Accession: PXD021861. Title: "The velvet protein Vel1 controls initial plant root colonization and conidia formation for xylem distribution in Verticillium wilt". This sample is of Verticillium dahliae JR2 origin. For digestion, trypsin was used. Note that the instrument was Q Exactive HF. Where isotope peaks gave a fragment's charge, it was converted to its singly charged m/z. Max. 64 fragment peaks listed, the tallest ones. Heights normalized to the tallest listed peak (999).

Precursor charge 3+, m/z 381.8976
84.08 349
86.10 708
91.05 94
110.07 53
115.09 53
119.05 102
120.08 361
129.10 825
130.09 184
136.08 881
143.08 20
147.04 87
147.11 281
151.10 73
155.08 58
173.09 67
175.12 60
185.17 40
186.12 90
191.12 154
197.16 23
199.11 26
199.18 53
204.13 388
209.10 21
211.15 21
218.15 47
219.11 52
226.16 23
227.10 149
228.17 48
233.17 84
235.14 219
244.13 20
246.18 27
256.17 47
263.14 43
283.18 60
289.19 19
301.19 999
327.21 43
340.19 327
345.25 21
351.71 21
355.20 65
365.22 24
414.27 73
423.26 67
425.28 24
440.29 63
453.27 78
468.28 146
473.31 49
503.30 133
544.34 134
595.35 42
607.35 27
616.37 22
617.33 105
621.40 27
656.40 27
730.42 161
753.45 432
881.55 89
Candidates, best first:
1. YVKPELLPGK (very high, 99%)
Formula: C55H90N12O14 | Precursor error: +0.9 ppm | Matched intensity: 76% | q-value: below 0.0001 | Order not shown by the fragments: Y1-V2
Peak labels: y1 at 147.11 | y2 at 204.13 | y3 at 301.19 | y3 2+ at 151.10 | y4 at 414.27 | y6 at 656.40 | y7 at 753.45 | y8 at 881.55 | b2 at 263.14 | b5 at 617.33 | b6 at 730.42 | y1-H2O at 129.10 | y1-NH3 at 130.09 | y2-H2O at 186.12 | y3-H2O at 283.18 | a2 at 235.14 | internal PG at 155.08 | internal PE-CO at 199.11 | internal LP at 211.15 | internal KP at 226.16 | internal PE at 227.10 | internal VK at 228.17 | internal PEL at 340.19 | internal KPE at 355.20 | internal PELL at 453.27 | internal KPEL at 468.28 | imm. K-NH3 at 84.08 | imm. L/I at 86.10 | imm. Y at 136.08